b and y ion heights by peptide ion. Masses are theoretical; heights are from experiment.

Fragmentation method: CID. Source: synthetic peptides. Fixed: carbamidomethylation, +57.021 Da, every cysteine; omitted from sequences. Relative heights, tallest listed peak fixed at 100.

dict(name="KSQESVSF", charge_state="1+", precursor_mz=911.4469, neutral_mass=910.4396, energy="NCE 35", mzs=[344.193,439.219,473.235,560.267,568.261,659.336,696.320,746.368,783.352], intensities=[3,1,13,11,2,100,6,50,6], ann=["b3","y4","b4","b5","y5","b6","y6","b7","y7"])

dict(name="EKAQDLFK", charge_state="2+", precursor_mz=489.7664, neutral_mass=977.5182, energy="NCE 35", mzs=[407.265,425.245,522.292,572.267,650.351,721.388], intensities=[50,33,33,17,17,100], ann=["y3","y7 2+","y4","b5","y5","y6"])

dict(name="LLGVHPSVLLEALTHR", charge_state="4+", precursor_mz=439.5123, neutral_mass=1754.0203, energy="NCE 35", mzs=[227.175,413.226,458.784,510.291,547.986,579.848,615.366,618.359], intensities=[5,6,4,100,24,1,1,3], ann=["b2","y3","b9 2+","y14 3+","y15 3+","b11 2+","b12 2+","y11 2+"])

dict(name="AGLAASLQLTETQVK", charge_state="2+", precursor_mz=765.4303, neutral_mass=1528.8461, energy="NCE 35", mzs=[242.150,246.181,313.187,374.240,384.224,471.256,475.287,530.306,573.822,584.340,604.330,609.340,644.859,701.401,705.378,712.399,729.912,818.462,825.483,926.531,946.520,1055.573,1059.604,1146.636,1156.621,1217.674,1284.679,1288.711,1383.748,1401.795], intensities=[1,4,8,10,21,10,67,1,3,23,47,13,17,17,73,28,10,63,37,27,100,35,41,71,17,33,17,8,40,3], ann=["b3","y2","b4","y3","b5","b6","y4","y9 2+","y10 2+","b7","y5","y11 2+","y12 2+","y13 2+","y6","b8","y14 2+","y7","b9","b10","y8","b11","y9","y10","b12","y11","b13","y12","b14","y13"])

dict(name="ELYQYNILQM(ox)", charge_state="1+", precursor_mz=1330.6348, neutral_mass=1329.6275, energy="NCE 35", mzs=[406.197,407.196,520.280,534.256,634.323,697.319,797.386,811.362,924.446,925.445,1037.530,1088.508,1165.589], intensities=[3,7,12,3,22,7,21,14,100,22,84,24,79], ann=["b3","y3","y4","b4","y5","b5","y6","b6","b7","y7","b8","y8","b9"])

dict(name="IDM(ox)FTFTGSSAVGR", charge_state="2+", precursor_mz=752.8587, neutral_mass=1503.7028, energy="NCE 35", mzs=[232.140,331.209,376.154,402.246,489.278,523.222,576.310,624.270,633.331,638.803,696.317,734.379,771.338,872.386,881.448,929.407,982.495,1016.439,1103.471,1129.564,1174.509,1273.577,1276.599,1330.598], intensities=[15,14,16,14,26,9,26,20,94,37,20,100,18,13,97,8,70,5,3,34,4,22,2,4], ann=["y2","y3","b3","y4","y5","b4","y6","b5","y7","y12 2+","y13 2+","y8","b6","b7","y9","b8","y10","b9","b10","y11","b11","b12","y12","b13"])

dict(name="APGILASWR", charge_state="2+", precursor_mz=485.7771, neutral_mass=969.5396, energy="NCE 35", mzs=[169.097,175.119,226.119,316.679,339.203,361.198,448.230,450.259,452.287,519.267,523.324,610.356,632.352,745.436,802.457], intensities=[6,1,7,2,32,4,19,100,26,52,8,1,98,5,35], ann=["b2","y1","b3","y5 2+","b4","y2","y3","y8 2+","b5","y4","b6","b7","y5","y6","y7"])

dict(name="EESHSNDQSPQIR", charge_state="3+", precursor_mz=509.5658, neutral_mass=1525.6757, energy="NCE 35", mzs=[175.119,257.161,288.203,300.677,364.706,400.146,416.262,464.176,479.241,513.314,600.346,634.803,728.405,799.285,1014.376], intensities=[9,77,9,27,9,14,14,18,9,82,100,14,9,5,5], ann=["y1","y4 2+","y2","y5 2+","y6 2+","b7 2+","y3","b8 2+","y8 2+","y4","y5","y11 2+","y6","b7","b9"])

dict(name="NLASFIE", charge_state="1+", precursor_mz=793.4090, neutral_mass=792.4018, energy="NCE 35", mzs=[228.134,261.145,299.171,386.203,408.213,495.245,533.272,566.282,646.356,679.366], intensities=[2,3,6,6,2,10,25,11,100,2], ann=["b2","y2","b3","b4","y3","y4","b5","y5","b6","y6"])

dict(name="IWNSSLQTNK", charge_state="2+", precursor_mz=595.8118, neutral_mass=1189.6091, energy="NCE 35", mzs=[261.156,300.171,345.693,362.203,414.214,490.262,501.246,539.270,603.346,690.378,701.362,777.410,829.420,891.453,930.468,1044.511,1077.532], intensities=[2,32,1,11,8,9,6,12,9,15,4,27,7,100,2,2,5], ann=["y2","b2","y6 2+","y3","b3","y4","b4","y9 2+","y5","y6","b6","y7","b7","y8","b8","b9","y9"])

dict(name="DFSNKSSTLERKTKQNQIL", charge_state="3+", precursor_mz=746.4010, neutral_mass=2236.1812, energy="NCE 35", mzs=[263.103,350.135,564.846,592.273,615.346,633.310,679.305,685.909,697.357,736.433,779.949,811.928,823.465,844.489,867.384,875.958,887.513,932.979,944.534,972.584,980.468,988.050,997.008,1053.551,1109.511], intensities=[10,6,19,10,19,13,10,16,48,6,16,19,100,6,10,13,39,23,32,3,16,77,26,6,3], ann=["b2","b3","y9 2+","b5","y5","b11 2+","b6","y11 2+","b12 2+","y12 2+","y13 2+","b14 2+","y14 2+","y7","b8","b15 2+","y15 2+","b16 2+","y16 2+","y8","b9","y17 2+","b17 2+","b18 2+","b10"])

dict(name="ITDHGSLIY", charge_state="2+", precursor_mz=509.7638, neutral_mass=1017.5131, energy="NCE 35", mzs=[182.081,295.165,362.685,419.227,611.278,724.362,804.389,837.446], intensities=[34,9,2,22,3,27,3,100], ann=["y1","y2","b7 2+","b8 2+","b6","b7","y7","b8"])

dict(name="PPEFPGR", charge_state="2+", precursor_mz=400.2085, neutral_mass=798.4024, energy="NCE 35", mzs=[175.119,195.113,324.155,329.193,351.682,471.224,476.262,605.304,625.298,702.357], intensities=[1,3,3,6,100,2,15,12,2,35], ann=["y1","b2","b3","y3","y6 2+","b4","y4","y5","b6","y6"])

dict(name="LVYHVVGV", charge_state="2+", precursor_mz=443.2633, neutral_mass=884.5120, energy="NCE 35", mzs=[175.108,213.160,274.176,306.679,337.187,356.213,373.245,376.223,384.724,386.721,510.303,513.282,612.350,673.367,711.419,768.440,772.435], intensities=[84,28,7,2,1,6,7,8,50,5,3,5,14,100,100,45,8], ann=["y2","b2","y3","b5 2+","y6 2+","b6 2+","y4","b3","b7 2+","y7 2+","y5","b4","b5","y6","b6","b7","y7"])